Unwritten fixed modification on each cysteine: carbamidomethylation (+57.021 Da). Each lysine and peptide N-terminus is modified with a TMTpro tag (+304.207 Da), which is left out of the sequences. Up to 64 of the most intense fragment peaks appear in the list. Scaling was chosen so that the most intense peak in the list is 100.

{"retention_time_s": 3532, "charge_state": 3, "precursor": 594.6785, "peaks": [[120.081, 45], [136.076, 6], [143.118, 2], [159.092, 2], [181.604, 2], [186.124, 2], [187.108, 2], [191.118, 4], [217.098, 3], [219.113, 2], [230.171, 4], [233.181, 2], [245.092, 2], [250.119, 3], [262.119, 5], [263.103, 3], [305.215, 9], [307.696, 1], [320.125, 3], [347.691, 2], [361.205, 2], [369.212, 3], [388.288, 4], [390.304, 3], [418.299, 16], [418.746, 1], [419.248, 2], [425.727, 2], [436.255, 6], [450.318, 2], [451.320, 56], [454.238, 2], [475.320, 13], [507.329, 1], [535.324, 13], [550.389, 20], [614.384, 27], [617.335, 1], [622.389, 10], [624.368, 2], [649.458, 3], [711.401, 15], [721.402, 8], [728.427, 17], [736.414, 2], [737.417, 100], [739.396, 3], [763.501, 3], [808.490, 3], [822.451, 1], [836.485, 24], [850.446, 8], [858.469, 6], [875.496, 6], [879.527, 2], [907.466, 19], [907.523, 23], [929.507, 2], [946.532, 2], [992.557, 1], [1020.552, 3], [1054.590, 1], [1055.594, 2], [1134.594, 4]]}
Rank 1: LGFDVAFNYK
Reliability: 0.90
Runners-up: n/a
Modifications: only the fixed ones; Precursor mass error: +7.2 ppm; Explained intensity: 74%; Cleavages seen: 9 of 9; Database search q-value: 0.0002; Neutral mass: 1781.014 Da
Peak labels: b4 737.417, y1 451.320, imm F 120.081, y2 614.384, b5 836.485, b6 907.523, y3 728.427, b1 418.299, y3-NH3 711.401, b2 475.320, b3 622.389, cleaved tag 305.215, y4-NH3 858.469, imm Y 136.076, y4 875.496, int(FN) 262.119, int(AF-CO) 191.118, int(GFD) 320.125, a5 808.490, a1 390.304, int(FD) 263.103, a6 879.527, y5-NH3 929.507, y5 946.532, b7 isotope 1055.594, int(AF) 219.113, y2²⁺ 307.696, b7 1054.590

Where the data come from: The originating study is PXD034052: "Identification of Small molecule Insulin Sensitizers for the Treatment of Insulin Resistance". The sample was obtained from Mus musculus. Proteins were cut into peptides with trypsin. Fragment spectra were generated by HCD and measured on Orbitrap Eclipse.